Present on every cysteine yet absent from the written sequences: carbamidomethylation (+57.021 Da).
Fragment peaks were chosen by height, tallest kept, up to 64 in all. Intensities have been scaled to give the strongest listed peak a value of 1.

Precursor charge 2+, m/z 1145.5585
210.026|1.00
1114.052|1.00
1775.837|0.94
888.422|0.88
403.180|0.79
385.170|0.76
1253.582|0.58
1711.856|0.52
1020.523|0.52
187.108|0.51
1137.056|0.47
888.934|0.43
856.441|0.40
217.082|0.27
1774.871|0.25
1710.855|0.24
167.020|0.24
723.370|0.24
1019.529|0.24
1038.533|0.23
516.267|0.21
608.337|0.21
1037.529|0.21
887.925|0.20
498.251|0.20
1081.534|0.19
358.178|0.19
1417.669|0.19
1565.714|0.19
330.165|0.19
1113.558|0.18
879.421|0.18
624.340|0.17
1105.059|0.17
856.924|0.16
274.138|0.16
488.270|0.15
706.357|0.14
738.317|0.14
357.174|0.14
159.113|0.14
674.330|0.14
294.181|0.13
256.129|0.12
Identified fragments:
403.180: b4
385.170: b4-H2O
1253.582: b11
1020.523: y8-NH3
187.108: b2
1137.056: p-NH3++
217.082: internal-SE
1774.871: y14
1710.855: y14-CH4SO
1019.529: y8-H2O
1038.533: y8 isotope
516.267: b5
608.337: y5
1037.529: y8
887.925: y14++
498.251: b5-H2O
358.178: internal-PIM(+15.99)
1417.669: y11
330.165: internal-SEL
1113.558: p-CH4SO++
879.421: y14-NH3++
274.138: b3
488.270: a5
738.317: internal-PIM(+15.99)HQD
159.113: a2
294.181: y2
256.129: b3-H2O
ID: SVSELPIM(+15.99)HQDW(+15.99)LNGKEFK
Confidence: 35%

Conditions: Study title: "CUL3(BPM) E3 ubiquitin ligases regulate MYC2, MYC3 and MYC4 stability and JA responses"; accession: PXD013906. Organism: Arabidopsis thaliana. Seedlings ground in liquid nitrogen, lysed in Tris/NaCl/Triton buffer; GFP-BPM6 complexes immunoprecipitated with anti-GFP µMACS microbeads (anti-HA beads as negative control), eluted in SDS buffer; LC-MS/MS on Q Exactive. Sample conditions: material: seedlings; genotype: 35S:GFP-BPM6 overexpression; extract: co-immunoprecipitation. Digestion protease: trypsin. Instrument | Q Exactive.